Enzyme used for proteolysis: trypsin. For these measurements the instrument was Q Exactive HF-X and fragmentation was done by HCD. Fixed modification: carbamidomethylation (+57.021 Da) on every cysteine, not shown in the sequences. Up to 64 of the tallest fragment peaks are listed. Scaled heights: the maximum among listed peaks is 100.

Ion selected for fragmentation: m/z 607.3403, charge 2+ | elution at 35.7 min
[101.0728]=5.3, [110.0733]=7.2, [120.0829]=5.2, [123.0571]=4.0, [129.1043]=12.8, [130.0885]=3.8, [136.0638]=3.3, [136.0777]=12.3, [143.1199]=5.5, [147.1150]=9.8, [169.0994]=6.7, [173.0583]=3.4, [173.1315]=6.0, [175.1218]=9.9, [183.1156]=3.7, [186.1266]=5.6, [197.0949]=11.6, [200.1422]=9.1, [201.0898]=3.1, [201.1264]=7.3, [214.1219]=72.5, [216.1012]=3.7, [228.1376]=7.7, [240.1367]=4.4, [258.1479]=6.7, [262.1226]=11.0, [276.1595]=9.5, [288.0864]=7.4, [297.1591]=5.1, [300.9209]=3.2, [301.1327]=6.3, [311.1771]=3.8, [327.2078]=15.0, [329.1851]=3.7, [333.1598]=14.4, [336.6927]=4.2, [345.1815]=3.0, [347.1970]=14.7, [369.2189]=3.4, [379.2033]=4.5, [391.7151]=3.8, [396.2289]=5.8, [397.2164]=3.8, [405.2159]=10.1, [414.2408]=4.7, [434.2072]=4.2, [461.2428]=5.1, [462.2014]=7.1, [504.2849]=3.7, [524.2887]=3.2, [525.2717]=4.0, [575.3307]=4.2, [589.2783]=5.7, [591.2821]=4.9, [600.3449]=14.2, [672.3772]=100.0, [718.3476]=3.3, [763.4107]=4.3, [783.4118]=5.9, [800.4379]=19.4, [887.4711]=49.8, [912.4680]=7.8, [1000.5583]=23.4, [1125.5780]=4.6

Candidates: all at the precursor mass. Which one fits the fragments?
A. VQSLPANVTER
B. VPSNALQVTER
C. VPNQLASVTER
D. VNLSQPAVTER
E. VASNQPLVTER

D, VNLSQPAVTER.

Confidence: confident
Labelled peaks:
ion	m/z
y1 +R	175.12
y3 +TE	405.22
y4 +V	504.28
y6 +PA	672.38
y6²⁺	336.69
y7 +Q	800.44
y8 +S	887.47
y9 +L	1000.56
b2 +VN	214.12
b3 +L	327.21
b4 +S	414.24
y7-NH3	783.41
y7-H2O²⁺	391.72
b2-NH3	197.09
b4-H2O	396.23
b4-NH3	397.22
b5-H2O	524.29
b5-NH3	525.27
a2	186.13
internal-PA	169.10
internal-LS-CO	173.13
internal-LS-H2O	183.12
internal-NL-CO	200.14
internal-LS	201.13
internal-SQ	216.10
internal-NL	228.14
internal-QPA	297.16
internal-LSQ-H2O	311.18
internal-LSQ	329.19
internal-PAVT	369.22
Imm-Q	101.07